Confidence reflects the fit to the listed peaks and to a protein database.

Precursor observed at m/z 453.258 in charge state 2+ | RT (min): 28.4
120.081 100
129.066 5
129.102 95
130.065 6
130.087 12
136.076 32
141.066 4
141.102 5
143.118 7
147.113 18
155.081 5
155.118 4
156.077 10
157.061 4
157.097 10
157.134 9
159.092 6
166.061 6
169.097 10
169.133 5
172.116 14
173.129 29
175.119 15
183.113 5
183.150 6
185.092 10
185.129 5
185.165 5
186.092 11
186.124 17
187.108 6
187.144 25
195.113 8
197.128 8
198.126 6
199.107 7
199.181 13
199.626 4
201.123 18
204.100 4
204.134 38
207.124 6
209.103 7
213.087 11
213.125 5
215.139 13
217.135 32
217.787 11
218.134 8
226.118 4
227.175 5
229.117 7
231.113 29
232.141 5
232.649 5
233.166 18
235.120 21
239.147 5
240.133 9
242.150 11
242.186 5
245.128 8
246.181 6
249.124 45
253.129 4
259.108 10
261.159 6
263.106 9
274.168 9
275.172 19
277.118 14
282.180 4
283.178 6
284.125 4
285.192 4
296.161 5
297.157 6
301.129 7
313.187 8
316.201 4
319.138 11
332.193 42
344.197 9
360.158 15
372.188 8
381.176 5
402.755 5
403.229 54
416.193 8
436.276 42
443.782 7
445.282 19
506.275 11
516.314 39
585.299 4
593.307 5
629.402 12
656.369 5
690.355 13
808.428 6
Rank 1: EFILAGAGK
Certainty: firm
Chemical formula: C42H68N10O12
Explained intensity: 43%
Bonds covered: 7 of 8
Termini: one end was not made by the enzyme
Assigned peaks: 120.08 [imm(F)]; 129.10 [y1-H2O]; 130.09 [y1-NH3]; 147.11 [y1]; 186.12 [y2-H2O]; 187.11 [y2-NH3]; 204.13 [y2]; 242.15 [internal LAG]; 249.12 [a2]; 259.11 [b2-H2O]; 275.17 [y3]; 277.12 [b2]; 313.19 [internal LAGA]; 332.19 [y4]; 372.19 [b3-H2O]; 403.23 [y5]; 445.28 [internal FILA]; 516.31 [y6]; 629.40 [y7]

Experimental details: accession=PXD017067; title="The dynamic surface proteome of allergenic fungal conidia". Sample details: organism: Alternaria alternata; material: resting conidia. Enzymatic digestion was performed using trypsin. Which instrument? Q Exactive.